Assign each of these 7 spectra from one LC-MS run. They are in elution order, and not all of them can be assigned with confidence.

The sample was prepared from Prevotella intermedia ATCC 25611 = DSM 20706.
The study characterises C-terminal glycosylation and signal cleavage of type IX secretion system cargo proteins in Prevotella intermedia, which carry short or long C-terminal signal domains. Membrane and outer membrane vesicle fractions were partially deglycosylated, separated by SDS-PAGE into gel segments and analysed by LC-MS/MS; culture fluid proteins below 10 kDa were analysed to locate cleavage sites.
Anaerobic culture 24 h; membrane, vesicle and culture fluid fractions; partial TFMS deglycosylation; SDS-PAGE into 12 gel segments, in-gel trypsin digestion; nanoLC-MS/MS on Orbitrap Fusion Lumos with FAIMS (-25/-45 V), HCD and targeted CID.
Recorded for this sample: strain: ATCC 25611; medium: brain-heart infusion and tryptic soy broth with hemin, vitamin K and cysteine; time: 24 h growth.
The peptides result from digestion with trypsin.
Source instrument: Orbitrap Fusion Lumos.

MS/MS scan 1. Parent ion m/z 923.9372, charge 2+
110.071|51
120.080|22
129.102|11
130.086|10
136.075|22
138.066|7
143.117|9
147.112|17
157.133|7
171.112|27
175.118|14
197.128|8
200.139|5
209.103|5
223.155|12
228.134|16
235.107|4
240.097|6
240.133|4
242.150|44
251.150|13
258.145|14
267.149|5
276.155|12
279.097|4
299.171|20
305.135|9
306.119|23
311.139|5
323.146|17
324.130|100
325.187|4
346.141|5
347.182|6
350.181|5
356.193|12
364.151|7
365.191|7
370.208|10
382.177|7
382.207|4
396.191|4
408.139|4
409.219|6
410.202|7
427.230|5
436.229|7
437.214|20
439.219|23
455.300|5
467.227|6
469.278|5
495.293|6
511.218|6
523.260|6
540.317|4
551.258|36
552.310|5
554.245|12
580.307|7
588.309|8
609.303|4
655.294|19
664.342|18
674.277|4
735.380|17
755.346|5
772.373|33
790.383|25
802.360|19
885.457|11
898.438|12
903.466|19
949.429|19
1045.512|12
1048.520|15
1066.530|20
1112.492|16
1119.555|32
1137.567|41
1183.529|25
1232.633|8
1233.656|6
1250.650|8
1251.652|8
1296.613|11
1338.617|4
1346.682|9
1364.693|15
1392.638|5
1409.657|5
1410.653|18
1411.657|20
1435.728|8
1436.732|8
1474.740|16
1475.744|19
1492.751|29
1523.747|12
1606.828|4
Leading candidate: N[+0.9840]AHLNIAYFFTDYEK
Probability correct: 0.98
Next best: -
Fragment ions:
| m/z | ion |
|---|---|
| 147.112 | y(1) |
| 276.155 | y(2) |
| 439.219 | y(3) |
| 554.245 | y(4) |
| 655.294 | y(5) |
| 802.360 | y(6) |
| 949.429 | y(7) |
| 1112.492 | y(8) |
| 1183.529 | y(9) |
| 1296.613 | y(10) |
| 1410.653 | y(11) |
| 1523.747 | y(12) |
| 324.130 | b(3) |
| 437.214 | b(4) |
| 551.258 | b(5) |
| 664.342 | b(6) |
| 735.380 | b(7) |
| 898.438 | b(8) |
| 1045.512 | b(9) |
| 523.260 | b(9)++ |
| 129.102 | y(1)-H2O |
| 130.086 | y(1)-NH3 |
| 258.145 | y(2)-H2O |
| 1392.638 | y(11)-H2O |
| 306.119 | b(3)-H2O |
| 409.219 | a(4) |
| 200.139 | internal LN-CO |
| 209.103 | internal AH |
| 223.155 | internal HL-CO |
| 228.134 | internal LN |
| 235.107 | internal AY |
| 251.150 | internal HL |
| 279.097 | internal DY |
| 299.171 | internal NIA |
| 311.139 | internal YF |
| 346.141 | internal FTD-H2O |
| 364.151 | internal FTD |
| 365.191 | internal HLN |
| 382.177 | internal AYF |
| 396.191 | internal FFT |
| 408.139 | internal DYE |
| 436.229 | internal AHLN |
| 511.218 | internal FFTD |
| 110.071 | imm H |
| 120.080 | imm F |
| 136.075 | imm Y |
| 1411.657 | y(11) iso1 |

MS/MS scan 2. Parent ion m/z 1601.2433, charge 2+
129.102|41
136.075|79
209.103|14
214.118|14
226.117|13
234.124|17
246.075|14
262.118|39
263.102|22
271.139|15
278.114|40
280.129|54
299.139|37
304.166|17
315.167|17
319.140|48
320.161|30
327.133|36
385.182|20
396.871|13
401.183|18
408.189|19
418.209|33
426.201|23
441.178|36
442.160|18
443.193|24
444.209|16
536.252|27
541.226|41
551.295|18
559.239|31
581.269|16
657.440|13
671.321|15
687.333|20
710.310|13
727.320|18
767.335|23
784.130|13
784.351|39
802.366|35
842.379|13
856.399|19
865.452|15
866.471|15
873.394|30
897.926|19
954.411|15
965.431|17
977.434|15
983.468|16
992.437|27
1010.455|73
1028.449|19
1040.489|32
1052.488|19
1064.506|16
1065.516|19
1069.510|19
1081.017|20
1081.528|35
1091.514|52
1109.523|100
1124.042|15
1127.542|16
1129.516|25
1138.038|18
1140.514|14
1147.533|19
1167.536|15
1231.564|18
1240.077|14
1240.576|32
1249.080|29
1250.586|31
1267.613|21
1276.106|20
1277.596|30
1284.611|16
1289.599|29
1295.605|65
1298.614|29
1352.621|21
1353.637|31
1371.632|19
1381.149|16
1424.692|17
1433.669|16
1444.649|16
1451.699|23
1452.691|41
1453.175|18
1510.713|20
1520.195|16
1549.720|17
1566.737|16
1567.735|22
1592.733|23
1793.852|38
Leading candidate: EDKADKDAHVWGVNLDGNNVNFGVYYNF selected as M+1
Probability correct: 0.30
Next best: EDKADKDAHVWGVNLDGNN[+0.9840]VNFGVYYNF 0.15; EDKADKDAHVWGVN[+0.9840]LDGNNVNFGVYYNF 0.15; EDKADKDAHVWGVNLDGN[+0.9840]NVNFGVYYNF 0.15; other 0.25
Either deamidation, or the instrument picked a heavier isotope.
Fragment ions (top candidate):
| m/z | ion |
|---|---|
| 280.129 | y(2) |
| 443.193 | y(3) |
| 444.209 | b(4) |
| 559.239 | b(5) |
| 687.333 | b(6) |
| 802.366 | b(7) |
| 873.394 | b(8) |
| 1010.455 | b(9) |
| 1109.523 | b(10) |
| 1295.605 | b(11) |
| 1352.621 | b(12) |
| 1451.699 | b(13) |
| 1793.852 | b(16) |
| 262.118 | y(2)-H2O |
| 263.102 | y(2)-NH3 |
| 426.201 | b(4)-H2O |
| 541.226 | b(5)-H2O |
| 784.351 | b(7)-H2O |
| 992.437 | b(9)-H2O |
| 1091.514 | b(10)-H2O |
| 1277.596 | b(11)-H2O |
| 1433.669 | b(13)-H2O |
| 1240.077 | b(23)-NH3++ |
| 1289.599 | b(24)-NH3++ |
| 1081.528 | a(10) |
| 1267.613 | a(11) |
| 271.139 | internal GVN |
| 304.166 | internal FGV |
| 315.167 | internal DKA |
| 319.140 | internal NFG |
| 320.161 | internal GVY |
| 385.182 | internal GNNV |
| 418.209 | internal VNFG |
| 441.178 | internal YYN |
| 136.075 | imm Y |
| 1240.576 | b(23)-NH3++ iso1 |
| 1452.691 | b(13) iso1 |

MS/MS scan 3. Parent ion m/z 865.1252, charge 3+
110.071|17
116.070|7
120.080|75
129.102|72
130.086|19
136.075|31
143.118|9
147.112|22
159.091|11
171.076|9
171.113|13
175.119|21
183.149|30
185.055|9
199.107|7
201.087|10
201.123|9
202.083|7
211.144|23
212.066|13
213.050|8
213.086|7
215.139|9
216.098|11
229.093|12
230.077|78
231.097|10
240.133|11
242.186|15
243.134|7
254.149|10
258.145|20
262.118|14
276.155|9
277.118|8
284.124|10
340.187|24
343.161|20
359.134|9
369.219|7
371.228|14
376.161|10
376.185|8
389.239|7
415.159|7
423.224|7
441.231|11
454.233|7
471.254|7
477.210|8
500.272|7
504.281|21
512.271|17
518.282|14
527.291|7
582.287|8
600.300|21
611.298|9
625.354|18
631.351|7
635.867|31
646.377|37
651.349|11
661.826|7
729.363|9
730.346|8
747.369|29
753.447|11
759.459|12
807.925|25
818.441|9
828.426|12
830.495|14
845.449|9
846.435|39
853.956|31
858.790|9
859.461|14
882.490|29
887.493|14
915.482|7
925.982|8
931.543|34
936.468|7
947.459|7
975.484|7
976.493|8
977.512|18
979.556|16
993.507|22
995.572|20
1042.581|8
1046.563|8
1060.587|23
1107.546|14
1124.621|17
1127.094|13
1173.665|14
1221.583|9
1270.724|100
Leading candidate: DNIKEFVFNNTPLETAIKEIEK selected as M+1
Probability correct: 0.90
Next best: -
Fragment ions:
| m/z | ion |
|---|---|
| 147.112 | y(1) |
| 276.155 | y(2) |
| 389.239 | y(3) |
| 518.282 | y(4) |
| 646.377 | y(5) |
| 759.459 | y(6) |
| 830.495 | y(7) |
| 931.543 | y(8) |
| 1060.587 | y(9) |
| 1173.665 | y(10) |
| 1270.724 | y(11) |
| 635.867 | y(11)++ |
| 230.077 | b(2) |
| 343.161 | b(3) |
| 471.254 | b(4) |
| 600.300 | b(5) |
| 747.369 | b(6) |
| 846.435 | b(7) |
| 993.507 | b(8) |
| 1107.546 | b(9) |
| 1221.583 | b(10) |
| 611.298 | b(10)++ |
| 661.826 | b(11)++ |
| 129.102 | y(1)-H2O |
| 130.086 | y(1)-NH3 |
| 258.145 | y(2)-H2O |
| 371.228 | y(3)-H2O |
| 500.272 | y(4)-H2O |
| 1042.581 | y(9)-H2O |
| 212.066 | b(2)-H2O |
| 213.050 | b(2)-NH3 |
| 454.233 | b(4)-NH3 |
| 582.287 | b(5)-H2O |
| 729.363 | b(6)-H2O |
| 730.346 | b(6)-NH3 |
| 828.426 | b(7)-H2O |
| 975.484 | b(8)-H2O |
| 202.083 | a(2) |
| 818.441 | a(7) |
| 858.790 | prec-H2O+++ |
| 171.113 | internal TP-CO |
| 183.149 | internal PL-CO |
| 199.107 | internal TP |
| 211.144 | internal PL |
| 213.086 | internal ET-H2O |
| 215.139 | internal LE-CO |
| 216.098 | internal NT |
| 229.093 | internal NN |
| 231.097 | internal ET |
| 242.186 | internal IK |
| 243.134 | internal LE |
| 262.118 | internal FN |
| 277.118 | internal EF |
| 340.187 | internal PLE |
| 376.161 | internal FNN |
| 376.185 | internal EFV |
| 441.231 | internal TPLE |
| 477.210 | internal FNNT |
| 504.281 | internal KEFV |
| 512.271 | internal PLETA |
| 625.354 | internal PLETAI |
| 120.080 | imm F |
| 976.493 | b(8)-H2O iso1 |

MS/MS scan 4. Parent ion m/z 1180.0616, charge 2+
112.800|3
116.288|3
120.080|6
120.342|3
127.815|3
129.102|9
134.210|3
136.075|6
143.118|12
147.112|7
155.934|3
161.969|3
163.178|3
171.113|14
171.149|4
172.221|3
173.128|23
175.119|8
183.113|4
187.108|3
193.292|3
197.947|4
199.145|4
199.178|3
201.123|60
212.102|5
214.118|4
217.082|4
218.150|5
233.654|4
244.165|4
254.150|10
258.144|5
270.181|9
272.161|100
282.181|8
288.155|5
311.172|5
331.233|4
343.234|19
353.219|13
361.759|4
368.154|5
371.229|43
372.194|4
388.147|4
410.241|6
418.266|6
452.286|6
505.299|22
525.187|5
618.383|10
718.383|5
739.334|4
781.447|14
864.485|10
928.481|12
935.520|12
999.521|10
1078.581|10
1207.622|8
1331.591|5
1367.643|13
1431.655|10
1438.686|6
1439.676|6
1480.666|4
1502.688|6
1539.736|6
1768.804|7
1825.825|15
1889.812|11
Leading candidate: TVAVVGGGDTAC[+57.0215]E[+14.0157]EAM[+15.9949]YLSSLAK
Probability correct: 0.45
Next best: TVAVVGGGDTAC[+57.0215]EE[+14.0157]AM[+15.9949]YLSSLAK 0.45
The fragments leave the site open.
Fragment ions (top candidate):
| m/z | ion |
|---|---|
| 147.112 | y(1) |
| 218.150 | y(2) |
| 331.233 | y(3) |
| 418.266 | y(4) |
| 505.299 | y(5) |
| 618.383 | y(6) |
| 781.447 | y(7) |
| 999.521 | y(9) |
| 1502.688 | y(13) |
| 1889.812 | y(18) |
| 201.123 | b(2) |
| 272.161 | b(3) |
| 371.229 | b(4) |
| 928.481 | b(11) |
| 1431.655 | b(15) |
| 129.102 | y(1)-H2O |
| 864.485 | y(8)-CH4SO |
| 935.520 | y(9)-CH4SO |
| 1207.622 | y(11)-CH4SO |
| 1438.686 | y(13)-CH4SO |
| 1539.736 | y(14)-CH4SO |
| 1768.804 | y(17)-CH4SO |
| 1825.825 | y(18)-CH4SO |
| 183.113 | b(2)-H2O |
| 254.150 | b(3)-H2O |
| 353.219 | b(4)-H2O |
| 452.286 | b(5)-H2O |
| 173.128 | a(2) |
| 244.165 | a(3) |
| 343.234 | a(4) |
| 143.118 | internal VA-CO |
| 171.113 | internal VA |
| 171.149 | internal VV-CO |
| 199.145 | internal VV |
| 214.118 | internal VGG |
| 217.082 | internal DT |
| 270.181 | internal VAV |
| 288.155 | internal LSS |
| 136.075 | imm Y |

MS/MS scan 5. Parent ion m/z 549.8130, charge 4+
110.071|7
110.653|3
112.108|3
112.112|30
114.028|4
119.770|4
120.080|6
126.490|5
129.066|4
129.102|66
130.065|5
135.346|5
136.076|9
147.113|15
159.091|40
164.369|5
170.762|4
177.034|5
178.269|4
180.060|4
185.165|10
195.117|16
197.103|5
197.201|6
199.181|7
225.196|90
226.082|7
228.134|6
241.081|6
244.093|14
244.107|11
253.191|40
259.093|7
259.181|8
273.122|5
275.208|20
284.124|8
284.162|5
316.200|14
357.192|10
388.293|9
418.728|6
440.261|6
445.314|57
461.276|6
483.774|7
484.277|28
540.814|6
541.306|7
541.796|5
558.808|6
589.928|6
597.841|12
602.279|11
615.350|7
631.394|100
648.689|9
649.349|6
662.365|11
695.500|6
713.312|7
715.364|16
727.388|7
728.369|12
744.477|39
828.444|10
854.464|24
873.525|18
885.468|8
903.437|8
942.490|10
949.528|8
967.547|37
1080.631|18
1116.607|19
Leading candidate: [+26.0157]-LLTDKGAEILNEEIWGLKK
Probability correct: 0.80
Next best: other 0.20
Fragment ions:
| m/z | ion |
|---|---|
| 147.113 | y(1) |
| 275.208 | y(2) |
| 388.293 | y(3) |
| 445.314 | y(4) |
| 631.394 | y(5) |
| 316.200 | y(5)++ |
| 744.477 | y(6) |
| 873.525 | y(7) |
| 1116.607 | y(9) |
| 558.808 | y(9)++ |
| 615.350 | y(10)++ |
| 648.689 | y(17)+++ |
| 253.191 | b(2) |
| 854.464 | b(8) |
| 967.547 | b(9) |
| 484.277 | b(9)++ |
| 1080.631 | b(10) |
| 540.814 | b(10)++ |
| 597.841 | b(11)++ |
| 662.365 | b(12)++ |
| 129.102 | y(1)-H2O |
| 418.728 | b(8)-H2O++ |
| 949.528 | b(9)-H2O |
| 112.112 | a(1) |
| 225.196 | a(2) |
| 129.066 | internal GA |
| 226.082 | internal NE-H2O |
| 228.134 | internal LN |
| 241.081 | internal EE-H2O |
| 244.093 | internal NE |
| 244.107 | internal WG |
| 259.093 | internal EE |
| 357.192 | internal IWG |
| 159.091 | imm W |

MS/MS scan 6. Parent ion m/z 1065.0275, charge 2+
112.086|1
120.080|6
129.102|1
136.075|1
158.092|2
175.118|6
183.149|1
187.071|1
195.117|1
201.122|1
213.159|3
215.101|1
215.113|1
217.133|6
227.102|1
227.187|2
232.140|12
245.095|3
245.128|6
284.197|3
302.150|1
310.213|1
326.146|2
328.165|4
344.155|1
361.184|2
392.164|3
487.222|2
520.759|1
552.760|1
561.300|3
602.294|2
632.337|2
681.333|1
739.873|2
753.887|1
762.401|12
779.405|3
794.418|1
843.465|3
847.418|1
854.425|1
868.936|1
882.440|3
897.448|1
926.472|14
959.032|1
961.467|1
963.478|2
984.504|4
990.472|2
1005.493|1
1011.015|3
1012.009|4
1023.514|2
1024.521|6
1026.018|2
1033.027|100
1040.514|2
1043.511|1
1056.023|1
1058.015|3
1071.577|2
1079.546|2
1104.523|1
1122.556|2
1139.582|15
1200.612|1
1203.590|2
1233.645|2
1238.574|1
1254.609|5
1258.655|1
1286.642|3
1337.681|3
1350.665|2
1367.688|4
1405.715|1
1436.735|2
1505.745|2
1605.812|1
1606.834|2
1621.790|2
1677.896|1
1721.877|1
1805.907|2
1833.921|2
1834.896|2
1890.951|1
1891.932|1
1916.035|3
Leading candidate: [+26.0157]-AFM[+15.9949]VDRIDNVFFATVEGR
Probability correct: 0.85
Next best: other 0.15
Fragment ions:
| m/z | ion |
|---|---|
| 175.118 | y(1) |
| 232.140 | y(2) |
| 361.184 | y(3) |
| 561.300 | y(5) |
| 632.337 | y(6) |
| 779.405 | y(7) |
| 926.472 | y(8) |
| 1139.582 | y(10) |
| 1254.609 | y(11) |
| 1367.688 | y(12) |
| 762.401 | y(13)++ |
| 245.128 | b(2) |
| 392.164 | b(3) |
| 990.472 | b(8) |
| 1104.523 | b(9) |
| 552.760 | b(9)++ |
| 1203.590 | b(10) |
| 602.294 | b(10)++ |
| 158.092 | y(1)-NH3 |
| 215.113 | y(2)-NH3 |
| 344.155 | y(3)-NH3 |
| 1122.556 | y(10)-NH3 |
| 753.887 | y(13)-NH3++ |
| 1621.790 | y(14)-NH3 |
| 328.165 | b(3)-CH4SO |
| 1040.514 | b(9)-CH4SO |
| 1605.812 | b(14)-CH4SO |
| 1833.921 | b(16)-CH4SO |
| 217.133 | a(2) |
| 1033.027 | prec-CH4SO++ |
| 1056.023 | prec-H2O++ |
| 112.086 | imm R-NH3 |
| 120.080 | imm F |

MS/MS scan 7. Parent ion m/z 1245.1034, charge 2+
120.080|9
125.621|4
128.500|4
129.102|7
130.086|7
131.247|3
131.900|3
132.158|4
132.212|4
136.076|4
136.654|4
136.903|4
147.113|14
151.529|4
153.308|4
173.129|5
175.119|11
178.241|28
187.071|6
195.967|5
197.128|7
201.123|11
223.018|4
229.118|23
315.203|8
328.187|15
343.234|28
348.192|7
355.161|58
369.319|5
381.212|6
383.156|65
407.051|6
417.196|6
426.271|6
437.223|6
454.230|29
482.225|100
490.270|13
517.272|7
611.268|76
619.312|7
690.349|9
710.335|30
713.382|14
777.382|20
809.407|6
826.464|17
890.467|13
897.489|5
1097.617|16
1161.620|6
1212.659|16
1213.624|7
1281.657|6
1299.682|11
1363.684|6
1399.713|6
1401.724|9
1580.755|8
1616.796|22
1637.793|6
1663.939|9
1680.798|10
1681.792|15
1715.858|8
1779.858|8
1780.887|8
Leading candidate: EGD[-18.0106]VVEVVTDTSDGTILSAEM[+15.9949]PVK
Probability correct: 0.45
Next best: EGDVVE[-18.0106]VVTDTSDGTILSAEM[+15.9949]PVK 0.35; E[-18.0106]GDVVEVVTDTSDGTILSAEM[+15.9949]PVK 0.05; other 0.15
The fragments leave the site open.
Fragment ions (top candidate):
| m/z | ion |
|---|---|
| 147.113 | y(1) |
| 343.234 | y(3) |
| 490.270 | y(4) |
| 619.312 | y(5) |
| 690.349 | y(6) |
| 777.382 | y(7) |
| 890.467 | y(8) |
| 1161.620 | y(11) |
| 1363.684 | y(13) |
| 1680.798 | y(16) |
| 1779.858 | y(17) |
| 187.071 | b(2) |
| 383.156 | b(4) |
| 482.225 | b(5) |
| 611.268 | b(6) |
| 710.335 | b(7) |
| 809.407 | b(8) |
| 129.102 | y(1)-H2O |
| 130.086 | y(1)-NH3 |
| 426.271 | y(4)-CH4SO |
| 713.382 | y(7)-CH4SO |
| 826.464 | y(8)-CH4SO |
| 1097.617 | y(11)-CH4SO |
| 1299.682 | y(13)-CH4SO |
| 1616.796 | y(16)-CH4SO |
| 355.161 | a(4) |
| 454.230 | a(5) |
| 173.129 | internal VT-CO |
| 197.128 | internal PV |
| 201.123 | internal VT |
| 229.118 | internal VE |
| 328.187 | internal VVE |
| 417.196 | internal VTDT |
| 1681.792 | y(16) iso1 |